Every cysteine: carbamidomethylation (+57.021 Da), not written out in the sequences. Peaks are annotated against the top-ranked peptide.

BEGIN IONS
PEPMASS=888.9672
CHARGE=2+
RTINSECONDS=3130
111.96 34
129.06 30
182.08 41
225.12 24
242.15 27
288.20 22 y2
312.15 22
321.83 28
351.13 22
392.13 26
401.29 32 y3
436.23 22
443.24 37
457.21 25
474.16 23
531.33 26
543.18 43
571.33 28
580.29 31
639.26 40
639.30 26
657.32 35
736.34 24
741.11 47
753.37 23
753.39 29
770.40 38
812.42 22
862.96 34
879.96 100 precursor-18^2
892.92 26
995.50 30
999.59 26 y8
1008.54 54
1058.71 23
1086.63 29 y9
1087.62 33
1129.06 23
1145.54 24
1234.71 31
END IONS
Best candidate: QTCSTLSGLLWELIR - highly likely, 90%
Chemical formula: C78H129N21O24S
Monoisotopic mass: 1775.9240 Da
Cleavages seen: 4 of 14
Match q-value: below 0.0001
From protein: Argininosuccinate lyase (ASL, P04424)
Residues: 127-141
Taxon: Homo sapiens

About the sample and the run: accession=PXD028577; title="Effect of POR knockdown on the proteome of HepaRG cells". The sample was obtained from Homo sapiens. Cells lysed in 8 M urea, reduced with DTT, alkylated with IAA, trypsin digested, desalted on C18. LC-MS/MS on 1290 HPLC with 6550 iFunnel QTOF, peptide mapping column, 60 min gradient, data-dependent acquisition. The sample: strain: HepaRG; material: differentiated HepaRG cells. Protein digestion was performed with trypsin. These spectra were measured on 6550 iFunnel Q-TOF LC/MS.